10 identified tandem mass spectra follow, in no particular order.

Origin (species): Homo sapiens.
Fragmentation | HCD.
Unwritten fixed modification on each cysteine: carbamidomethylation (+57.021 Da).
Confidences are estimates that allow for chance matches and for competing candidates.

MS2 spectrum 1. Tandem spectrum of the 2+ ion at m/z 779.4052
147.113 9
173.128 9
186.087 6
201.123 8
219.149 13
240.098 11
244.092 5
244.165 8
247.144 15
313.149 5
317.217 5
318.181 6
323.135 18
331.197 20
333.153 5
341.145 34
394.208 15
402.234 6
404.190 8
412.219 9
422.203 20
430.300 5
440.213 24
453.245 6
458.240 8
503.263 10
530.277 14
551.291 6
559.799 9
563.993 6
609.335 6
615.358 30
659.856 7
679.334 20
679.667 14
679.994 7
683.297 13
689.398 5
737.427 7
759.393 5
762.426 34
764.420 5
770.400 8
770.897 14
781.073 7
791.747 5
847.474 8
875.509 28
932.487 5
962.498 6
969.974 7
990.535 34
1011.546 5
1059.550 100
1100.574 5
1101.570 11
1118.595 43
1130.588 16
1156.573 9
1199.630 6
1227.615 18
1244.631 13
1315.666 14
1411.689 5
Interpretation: [Gln->pyro-Glu]-QQTVQDLFGRAPSK
Match probability: 99%
Other candidates: none close
Modifications: cyclisation to pyroglutamate on the N-terminus; Mass error: +0.7 ppm; Protein match: Stress-70 protein, mitochondrial (HSPA9, P38646); Residues: 396-409
Peak annotations:
147.113 9 y1+
173.128 9 int(TV-CO)
186.087 6 n/a
201.123 8 int(TV)
219.149 13 n/a
240.098 11 b2+
244.092 5 int(QD)
244.165 8 n/a
247.144 15 n/a
313.149 5 a3+
317.217 5 n/a
318.181 6 int(LFG)
323.135 18 b3-H2O+
331.197 20 y3+
333.153 5 n/a
341.145 34 b3+
394.208 15 n/a
402.234 6 y4+
404.190 8 n/a
412.219 9 a4+
422.203 20 b4-H2O+
430.300 5 n/a
440.213 24 b4+
453.245 6 n/a
458.240 8 n/a
503.263 10 n/a
530.277 14 n/a
551.291 6 y10-NH3++
559.799 9 y10++
563.993 6 n/a
609.335 6 y11++
615.358 30 y6+
659.856 7 y12++
679.334 20 n/a
679.667 14 n/a
679.994 7 n/a
683.297 13 b6+
689.398 5 n/a
737.427 7 n/a
759.393 5 n/a
762.426 34 y7+
764.420 5 n/a
770.400 8 parent-H2O++
770.897 14 parent-NH3++
781.073 7 n/a
791.747 5 n/a
847.474 8 n/a
875.509 28 y8+
932.487 5 n/a
962.498 6 n/a
969.974 7 n/a
990.535 34 y9+
1011.546 5 n/a
1059.550 100 n/a
1100.574 5 y10-H2O+
1101.570 11 y10-NH3+
1118.595 43 y10+
1130.588 16 n/a
1156.573 9 b10+
1199.630 6 n/a
1227.615 18 b11+
1244.631 13 n/a
1315.666 14 n/a
1411.689 5 b13+

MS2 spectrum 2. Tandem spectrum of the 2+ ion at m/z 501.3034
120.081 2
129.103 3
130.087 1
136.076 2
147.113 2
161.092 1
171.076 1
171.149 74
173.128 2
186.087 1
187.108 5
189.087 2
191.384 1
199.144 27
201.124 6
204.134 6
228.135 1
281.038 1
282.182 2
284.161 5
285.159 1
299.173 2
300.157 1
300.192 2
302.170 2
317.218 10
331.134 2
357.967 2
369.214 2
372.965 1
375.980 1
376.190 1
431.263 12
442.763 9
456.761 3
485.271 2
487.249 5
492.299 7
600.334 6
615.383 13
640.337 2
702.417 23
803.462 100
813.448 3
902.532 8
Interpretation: VVTSLANLGK
Match probability: 99%
Other candidates: none close
Modifications: none; Mass error: +0.6 ppm; Protein match: Nuclear receptor subfamily 2 group C member 1 (NR2C1, P13056); Residues: 275-284
Peak annotations:
120.081 2 n/a
129.103 3 y1-H2O+
130.087 1 y1-NH3+
136.076 2 n/a
147.113 2 y1+
161.092 1 int(TS-CO)
171.076 1 int(TS-H2O)
171.149 74 a2+
173.128 2 int(VT-CO)
186.087 1 int(AN)
187.108 5 y2-NH3+
189.087 2 int(TS)
191.384 1 n/a
199.144 27 b2+
201.124 6 int(VT)
204.134 6 y2+
228.135 1 int(NL)
281.038 1 n/a
282.182 2 b3-H2O+
284.161 5 int(TSL-H2O)
285.159 1 int(NLG)
299.173 2 int(LAN)
300.157 1 n/a
300.192 2 b3+
302.170 2 int(TSL)
317.218 10 y3+
331.134 2 n/a
357.967 2 n/a
369.214 2 b4-H2O+
372.965 1 n/a
375.980 1 n/a
376.190 1 n/a
431.263 12 y4+
442.763 9 y9-H2O++
456.761 3 n/a
485.271 2 y5-NH3+
487.249 5 n/a
492.299 7 parent-H2O++
600.334 6 n/a
615.383 13 y6+
640.337 2 n/a
702.417 23 y7+
803.462 100 y8+
813.448 3 n/a
902.532 8 y9+

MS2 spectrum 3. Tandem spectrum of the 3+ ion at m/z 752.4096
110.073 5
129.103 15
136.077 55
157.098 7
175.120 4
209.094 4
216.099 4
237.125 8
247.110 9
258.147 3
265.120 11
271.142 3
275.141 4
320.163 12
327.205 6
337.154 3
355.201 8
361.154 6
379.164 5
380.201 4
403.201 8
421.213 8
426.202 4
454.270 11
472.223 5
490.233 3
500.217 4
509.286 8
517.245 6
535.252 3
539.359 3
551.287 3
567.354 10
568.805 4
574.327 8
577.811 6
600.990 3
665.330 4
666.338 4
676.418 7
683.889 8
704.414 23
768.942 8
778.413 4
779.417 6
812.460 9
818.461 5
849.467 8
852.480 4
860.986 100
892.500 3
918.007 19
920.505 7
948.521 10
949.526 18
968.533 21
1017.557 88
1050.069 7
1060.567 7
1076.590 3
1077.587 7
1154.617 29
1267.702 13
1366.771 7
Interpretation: GVYTNPSGIVLHPAGYQNVLR
Match probability: 99%
Other candidates: none close
Modifications: none; Mass error: +9.4 ppm; Protein match: Protein FAM118B (FAM118B, Q9BPY3); Residues: 207-227
Peak annotations:
110.073 5 immonium H
129.103 15 a2+
136.077 55 immonium Y
157.098 7 b2+
175.120 4 y1+
209.094 4 n/a
216.099 4 int(TN)
237.125 8 int(YT-CO)
247.110 9 int(YT-H2O)
258.147 3 int(SGI)
265.120 11 int(YT)
271.142 3 n/a
275.141 4 n/a
320.163 12 b3+
327.205 6 int(NVL)
337.154 3 n/a
355.201 8 int(PSGI)
361.154 6 int(YTN-H2O)
379.164 5 int(YTN)
380.201 4 n/a
403.201 8 b4-H2O+
421.213 8 b4+
426.202 4 n/a
454.270 11 int(PSGIV)
472.223 5 n/a
490.233 3 n/a
500.217 4 n/a
509.286 8 y9++
517.245 6 b5-H2O+
535.252 3 b5+
539.359 3 n/a
551.287 3 n/a
567.354 10 int(PSGIVL)
568.805 4 n/a
574.327 8 n/a
577.811 6 y10++
600.990 3 n/a
665.330 4 n/a
666.338 4 n/a
676.418 7 n/a
683.889 8 y12++
704.414 23 n/a
768.942 8 y14++
778.413 4 n/a
779.417 6 n/a
812.460 9 y15++
818.461 5 n/a
849.467 8 y7+
852.480 4 y16-NH3++
860.986 100 y16++
892.500 3 n/a
918.007 19 y17++
920.505 7 y8+
948.521 10 n/a
949.526 18 n/a
968.533 21 y18++
1017.557 88 y9+
1050.069 7 y19++
1060.567 7 n/a
1076.590 3 n/a
1077.587 7 n/a
1154.617 29 y10+
1267.702 13 y11+
1366.771 7 y12+

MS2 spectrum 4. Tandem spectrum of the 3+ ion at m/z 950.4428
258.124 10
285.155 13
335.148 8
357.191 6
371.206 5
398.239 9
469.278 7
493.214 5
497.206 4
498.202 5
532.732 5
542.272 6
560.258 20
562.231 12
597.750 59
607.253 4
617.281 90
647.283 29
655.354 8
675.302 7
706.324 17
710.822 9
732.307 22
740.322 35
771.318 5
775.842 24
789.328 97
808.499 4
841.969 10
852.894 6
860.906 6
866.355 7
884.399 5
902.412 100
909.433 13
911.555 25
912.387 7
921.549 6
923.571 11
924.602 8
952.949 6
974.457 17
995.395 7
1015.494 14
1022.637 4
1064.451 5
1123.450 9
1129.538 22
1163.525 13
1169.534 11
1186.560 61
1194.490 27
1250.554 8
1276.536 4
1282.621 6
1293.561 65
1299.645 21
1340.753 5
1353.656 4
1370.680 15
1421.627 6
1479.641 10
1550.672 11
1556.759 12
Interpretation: [Carbamyl]-SPHQNVCEQAVWALGNIIGDGPQCR
Match probability: 99%
Other candidates: none close
Modifications: carbamylation on the N-terminus; Mass error: -2.4 ppm
Peak annotations:
258.124 10 int(WA)
285.155 13 int(LGN)
335.148 8 y2+
357.191 6 int(AVW)
371.206 5 int(WAL)
398.239 9 int(LGNI)
469.278 7 n/a
493.214 5 b4+
497.206 4 n/a
498.202 5 b8++
532.732 5 n/a
542.272 6 n/a
560.258 20 y4+
562.231 12 b9++
597.750 59 b10++
607.253 4 b5+
617.281 90 y5+
647.283 29 b11++
655.354 8 n/a
675.302 7 n/a
706.324 17 b6+
710.822 9 n/a
732.307 22 y6+
740.322 35 b12++
771.318 5 y7-H2O+
775.842 24 b13++
789.328 97 y7+
808.499 4 n/a
841.969 10 n/a
852.894 6 n/a
860.906 6 n/a
866.355 7 b7+
884.399 5 y8-H2O+
902.412 100 y8+
909.433 13 n/a
911.555 25 n/a
912.387 7 n/a
921.549 6 n/a
923.571 11 n/a
924.602 8 n/a
952.949 6 n/a
974.457 17 b17++
995.395 7 b8+
1015.494 14 y9+
1022.637 4 n/a
1064.451 5 n/a
1123.450 9 b9+
1129.538 22 y10+
1163.525 13 n/a
1169.534 11 y11-NH3+
1186.560 61 y11+
1194.490 27 b10+
1250.554 8 n/a
1276.536 4 b11-NH3+
1282.621 6 y12-NH3+
1293.561 65 b11+
1299.645 21 y12+
1340.753 5 n/a
1353.656 4 y13-NH3+
1370.680 15 y13+
1421.627 6 n/a
1479.641 10 b12+
1550.672 11 b13+
1556.759 12 y14+

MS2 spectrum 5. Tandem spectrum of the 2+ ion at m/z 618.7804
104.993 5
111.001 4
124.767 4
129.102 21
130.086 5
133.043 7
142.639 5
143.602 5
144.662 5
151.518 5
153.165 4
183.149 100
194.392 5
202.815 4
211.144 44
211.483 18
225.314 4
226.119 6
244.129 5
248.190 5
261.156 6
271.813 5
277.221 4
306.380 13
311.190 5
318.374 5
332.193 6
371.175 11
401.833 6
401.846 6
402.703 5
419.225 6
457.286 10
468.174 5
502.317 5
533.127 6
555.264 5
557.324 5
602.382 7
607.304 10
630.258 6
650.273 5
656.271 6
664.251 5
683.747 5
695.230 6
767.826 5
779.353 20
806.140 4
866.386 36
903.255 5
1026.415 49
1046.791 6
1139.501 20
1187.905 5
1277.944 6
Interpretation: PLCSGDSTSANK
Match probability: 99%
Other candidates: none close
Modifications: only the fixed ones; Mass error: +0.8 ppm; Protein match: Enhancer of mRNA-decapping protein 4 (EDC4, Q6P2E9); Residues: 52-63
Peak annotations:
104.993 5 n/a
111.001 4 n/a
124.767 4 n/a
129.102 21 y1-H2O+
130.086 5 y1-NH3+
133.043 7 immonium C(cam)
142.639 5 n/a
143.602 5 n/a
144.662 5 n/a
151.518 5 n/a
153.165 4 n/a
183.149 100 a2+
194.392 5 n/a
202.815 4 n/a
211.144 44 b2+
211.483 18 n/a
225.314 4 n/a
226.119 6 n/a
244.129 5 y2-NH3+
248.190 5 n/a
261.156 6 y2+
271.813 5 n/a
277.221 4 n/a
306.380 13 n/a
311.190 5 n/a
318.374 5 n/a
332.193 6 y3+
371.175 11 b3+
401.833 6 n/a
401.846 6 n/a
402.703 5 n/a
419.225 6 y4+
457.286 10 n/a
468.174 5 n/a
502.317 5 n/a
533.127 6 n/a
555.264 5 n/a
557.324 5 n/a
602.382 7 n/a
607.304 10 y6+
630.258 6 b6+
650.273 5 n/a
656.271 6 n/a
664.251 5 n/a
683.747 5 n/a
695.230 6 n/a
767.826 5 n/a
779.353 20 y8+
806.140 4 n/a
866.386 36 y9+
903.255 5 n/a
1026.415 49 y10+
1046.791 6 n/a
1139.501 20 y11+
1187.905 5 n/a
1277.944 6 n/a

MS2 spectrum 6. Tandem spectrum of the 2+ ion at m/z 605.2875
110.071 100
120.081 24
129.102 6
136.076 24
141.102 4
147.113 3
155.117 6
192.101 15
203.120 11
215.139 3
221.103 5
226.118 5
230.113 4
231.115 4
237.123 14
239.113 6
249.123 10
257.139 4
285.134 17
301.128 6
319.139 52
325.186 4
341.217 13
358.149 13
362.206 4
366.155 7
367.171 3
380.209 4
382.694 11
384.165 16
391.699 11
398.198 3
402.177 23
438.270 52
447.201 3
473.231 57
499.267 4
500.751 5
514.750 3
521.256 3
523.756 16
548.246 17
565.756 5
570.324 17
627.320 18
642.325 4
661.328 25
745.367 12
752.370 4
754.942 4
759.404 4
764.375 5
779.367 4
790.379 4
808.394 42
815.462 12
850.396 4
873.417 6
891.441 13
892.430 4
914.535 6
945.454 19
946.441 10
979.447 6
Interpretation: YTHFLTQHY
Match probability: 99%
Other candidates: none close
Modifications: none; Mass error: -0.8 ppm; Protein match: Angiogenin (ANG, P03950); Residues: 30-38
Peak annotations:
110.071 100 immonium H
120.081 24 immonium F
129.102 6 n/a
136.076 24 immonium Y
141.102 4 n/a
147.113 3 n/a
155.117 6 n/a
192.101 15 n/a
203.120 11 n/a
215.139 3 int(LT)
221.103 5 int(TH-H2O)
226.118 5 n/a
230.113 4 int(TQ)
231.115 4 n/a
237.123 14 a2+
239.113 6 int(TH)
249.123 10 n/a
257.139 4 int(HF-CO)
285.134 17 int(HF)
301.128 6 y2-H2O+
319.139 52 y2+
325.186 4 n/a
341.217 13 n/a
358.149 13 n/a
362.206 4 int(FLT)
366.155 7 n/a
367.171 3 int(TQH)
380.209 4 n/a
382.694 11 n/a
384.165 16 b3-H2O+
391.699 11 n/a
398.198 3 n/a
402.177 23 b3+
438.270 52 n/a
447.201 3 y3+
473.231 57 y7++
499.267 4 int(THFL)
500.751 5 n/a
514.750 3 b8++
521.256 3 n/a
523.756 16 y8++
548.246 17 y4+
565.756 5 n/a
570.324 17 n/a
627.320 18 n/a
642.325 4 n/a
661.328 25 y5+
745.367 12 b6-H2O+
752.370 4 n/a
754.942 4 n/a
759.404 4 n/a
764.375 5 n/a
779.367 4 n/a
790.379 4 y6-H2O+
808.394 42 y6+
815.462 12 n/a
850.396 4 n/a
873.417 6 b7-H2O+
891.441 13 b7+
892.430 4 n/a
914.535 6 n/a
945.454 19 y7+
946.441 10 n/a
979.447 6 n/a

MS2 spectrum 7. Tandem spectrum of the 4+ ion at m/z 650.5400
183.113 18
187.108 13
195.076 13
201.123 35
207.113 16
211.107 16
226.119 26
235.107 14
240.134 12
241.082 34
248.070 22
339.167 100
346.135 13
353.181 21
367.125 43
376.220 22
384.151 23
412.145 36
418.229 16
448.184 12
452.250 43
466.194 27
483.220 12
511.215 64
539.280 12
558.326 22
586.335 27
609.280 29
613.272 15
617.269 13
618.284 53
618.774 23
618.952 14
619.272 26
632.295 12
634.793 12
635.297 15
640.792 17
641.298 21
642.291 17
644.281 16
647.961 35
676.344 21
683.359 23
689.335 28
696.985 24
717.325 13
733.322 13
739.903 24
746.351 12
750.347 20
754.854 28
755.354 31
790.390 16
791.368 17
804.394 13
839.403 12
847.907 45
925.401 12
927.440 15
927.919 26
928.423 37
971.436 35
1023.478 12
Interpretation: [Gln->pyro-Glu]-QEGNVFSCSVMHEALHNHYTQK
Match probability: 99%
Other candidates: none close
Modifications: cyclisation to pyroglutamate on the N-terminus; Mass error: -2.7 ppm; Protein match: Immunoglobulin heavy constant gamma 4 (IGHG4, P01861); Residues: 298-319
Peak annotations:
183.113 18 n/a
187.108 13 n/a
195.076 13 n/a
201.123 35 n/a
207.113 16 n/a
211.107 16 n/a
226.119 26 y5+++
235.107 14 n/a
240.134 12 n/a
241.082 34 b2+
248.070 22 n/a
339.167 100 n/a
346.135 13 n/a
353.181 21 n/a
367.125 43 n/a
376.220 22 y3+
384.151 23 a4+
412.145 36 b4+
418.229 16 n/a
448.184 12 n/a
452.250 43 n/a
466.194 27 n/a
483.220 12 a5+
511.215 64 b5+
539.280 12 y4+
558.326 22 n/a
586.335 27 n/a
609.280 29 n/a
613.272 15 n/a
617.269 13 n/a
618.284 53 n/a
618.774 23 n/a
618.952 14 y15+++
619.272 26 n/a
632.295 12 n/a
634.793 12 n/a
635.297 15 n/a
640.792 17 n/a
641.298 21 n/a
642.291 17 n/a
644.281 16 n/a
647.961 35 y16+++
676.344 21 y5+
683.359 23 n/a
689.335 28 y11++
696.985 24 y17+++
717.325 13 n/a
733.322 13 n/a
739.903 24 n/a
746.351 12 y12-NH3++
750.347 20 n/a
754.854 28 y12++
755.354 31 y12++ iso1
790.390 16 y6+
791.368 17 n/a
804.394 13 y13++
839.403 12 y14-NH3++
847.907 45 y14++
925.401 12 n/a
927.440 15 y7+
927.919 26 y15++
928.423 37 y15++ iso1
971.436 35 y16++
1023.478 12 n/a

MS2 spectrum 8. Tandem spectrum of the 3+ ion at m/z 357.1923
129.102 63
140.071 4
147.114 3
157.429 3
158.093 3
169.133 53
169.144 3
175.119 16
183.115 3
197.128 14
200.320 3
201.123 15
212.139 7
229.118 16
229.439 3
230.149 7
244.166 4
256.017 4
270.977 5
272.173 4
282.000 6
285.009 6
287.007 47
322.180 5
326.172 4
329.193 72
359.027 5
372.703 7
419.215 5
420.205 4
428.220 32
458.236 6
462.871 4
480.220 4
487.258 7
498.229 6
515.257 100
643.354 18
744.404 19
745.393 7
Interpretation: PVETKGEGPR
Match probability: 99%
Other candidates: none close
Modifications: none; Mass error: -1.2 ppm; Protein match: ERO1-like protein beta (ERO1B, Q86YB8); Residues: 289-298
Peak annotations:
129.102 63 n/a
140.071 4 n/a
147.114 3 n/a
157.429 3 n/a
158.093 3 y1-NH3+
169.133 53 a2+
169.144 3 n/a
175.119 16 y1+
183.115 3 n/a
197.128 14 b2+
200.320 3 n/a
201.123 15 int(VE-CO)
212.139 7 int(TK-H2O)
229.118 16 int(VE)
229.439 3 n/a
230.149 7 int(TK)
244.166 4 n/a
256.017 4 n/a
270.977 5 n/a
272.173 4 y2+
282.000 6 n/a
285.009 6 n/a
287.007 47 n/a
322.180 5 y6++
326.172 4 b3+
329.193 72 y3+
359.027 5 n/a
372.703 7 y7++
419.215 5 n/a
420.205 4 n/a
428.220 32 y8-H2O++
458.236 6 y4+
462.871 4 n/a
480.220 4 n/a
487.258 7 n/a
498.229 6 y5-NH3+
515.257 100 y5+
643.354 18 y6+
744.404 19 y7+
745.393 7 n/a

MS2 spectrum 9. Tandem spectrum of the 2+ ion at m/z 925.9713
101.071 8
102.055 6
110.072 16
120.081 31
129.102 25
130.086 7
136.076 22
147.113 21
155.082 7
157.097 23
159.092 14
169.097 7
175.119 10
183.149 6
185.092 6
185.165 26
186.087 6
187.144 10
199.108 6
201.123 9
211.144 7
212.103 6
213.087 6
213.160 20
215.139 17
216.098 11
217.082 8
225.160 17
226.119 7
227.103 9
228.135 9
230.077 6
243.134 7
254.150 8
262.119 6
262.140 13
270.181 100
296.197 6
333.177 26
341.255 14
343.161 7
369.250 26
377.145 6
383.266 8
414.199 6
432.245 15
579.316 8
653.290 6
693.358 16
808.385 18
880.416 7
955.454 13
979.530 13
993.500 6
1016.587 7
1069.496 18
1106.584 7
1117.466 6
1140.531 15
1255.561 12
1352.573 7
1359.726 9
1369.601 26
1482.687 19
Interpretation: GVLVLNDANFDNFVADK
Match probability: 99%
Other candidates: none close
Modifications: none; Mass error: +3.8 ppm; Protein match: Protein disulfide-isomerase A4 (PDIA4, P13667); Residues: 63-79
Peak annotations:
101.071 8 n/a
102.055 6 n/a
110.072 16 n/a
120.081 31 immonium F
129.102 25 a2+
130.086 7 y1-NH3+
136.076 22 n/a
147.113 21 y1+
155.082 7 n/a
157.097 23 b2+
159.092 14 n/a
169.097 7 n/a
175.119 10 n/a
183.149 6 n/a
185.092 6 n/a
185.165 26 int(VL-CO)
186.087 6 int(AN)
187.144 10 n/a
199.108 6 n/a
201.123 9 n/a
211.144 7 n/a
212.103 6 n/a
213.087 6 n/a
213.160 20 int(VL)
215.139 17 n/a
216.098 11 n/a
217.082 8 n/a
225.160 17 n/a
226.119 7 n/a
227.103 9 n/a
228.135 9 int(LN)
230.077 6 int(ND)
243.134 7 n/a
254.150 8 n/a
262.119 6 int(NF)
262.140 13 y2+
270.181 100 b3+
296.197 6 n/a
333.177 26 y3+
341.255 14 a4+
343.161 7 int(LND)
369.250 26 b4+
377.145 6 int(NFD)
383.266 8 n/a
414.199 6 int(LNDA)
432.245 15 y4+
579.316 8 y5+
653.290 6 n/a
693.358 16 y6+
808.385 18 y7+
880.416 7 n/a
955.454 13 y8+
979.530 13 n/a
993.500 6 n/a
1016.587 7 n/a
1069.496 18 y9+
1106.584 7 n/a
1117.466 6 n/a
1140.531 15 y10+
1255.561 12 y11+
1352.573 7 y12-NH3+
1359.726 9 n/a
1369.601 26 y12+
1482.687 19 y13+

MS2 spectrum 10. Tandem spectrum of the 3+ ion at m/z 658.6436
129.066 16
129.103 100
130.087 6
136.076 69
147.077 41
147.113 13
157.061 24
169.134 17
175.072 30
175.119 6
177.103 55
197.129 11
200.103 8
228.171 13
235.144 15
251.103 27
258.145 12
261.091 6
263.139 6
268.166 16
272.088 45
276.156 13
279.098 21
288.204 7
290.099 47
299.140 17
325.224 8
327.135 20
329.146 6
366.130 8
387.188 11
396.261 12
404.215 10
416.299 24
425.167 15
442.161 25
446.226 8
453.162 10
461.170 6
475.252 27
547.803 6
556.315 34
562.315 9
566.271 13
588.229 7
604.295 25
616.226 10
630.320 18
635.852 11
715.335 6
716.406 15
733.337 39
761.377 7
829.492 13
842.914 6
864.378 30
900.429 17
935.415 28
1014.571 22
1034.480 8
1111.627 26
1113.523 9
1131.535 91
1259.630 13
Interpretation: SSDYYVKPVAMEEAQEK
Match probability: 99%
Other candidates: none close
Modifications: none; Mass error: +0.1 ppm; Protein match: S-arrestin (SAG, P10523); Residues: 255-271
Peak annotations:
129.066 16 n/a
129.103 100 y1-H2O+
130.087 6 y1-NH3+
136.076 69 immonium Y
147.077 41 a2+
147.113 13 y1+
157.061 24 b2-H2O+
169.134 17 int(PV-CO)
175.072 30 b2+
175.119 6 n/a
177.103 55 n/a
197.129 11 int(PV)
200.103 8 int(AQ)
228.171 13 int(VK)
235.144 15 int(YV-CO)
251.103 27 int(DY-CO)
258.145 12 y2-H2O+
261.091 6 int(ME)
263.139 6 int(YV)
268.166 16 int(PVA)
272.088 45 b3-H2O+
276.156 13 y2+
279.098 21 int(DY)
288.204 7 n/a
290.099 47 b3+
299.140 17 int(YY-CO)
325.224 8 int(VKP)
327.135 20 int(YY)
329.146 6 int(EAQ)
366.130 8 int(SDY)
387.188 11 y3-NH3+
396.261 12 int(KPVA)
404.215 10 y3+
416.299 24 n/a
425.167 15 a4+
442.161 25 int(DYY)
446.226 8 n/a
453.162 10 b4+
461.170 6 int(AMEE)
475.252 27 y4+
547.803 6 n/a
556.315 34 n/a
562.315 9 n/a
566.271 13 y10++
588.229 7 a5+
604.295 25 y5+
616.226 10 b5+
630.320 18 y11++
635.852 11 n/a
715.335 6 n/a
716.406 15 n/a
733.337 39 y6+
761.377 7 n/a
829.492 13 n/a
842.914 6 y14++
864.378 30 y7+
900.429 17 y15++
935.415 28 y8+
1014.571 22 n/a
1034.480 8 y9+
1111.627 26 n/a
1113.523 9 y10-H2O+
1131.535 91 y10+
1259.630 13 y11+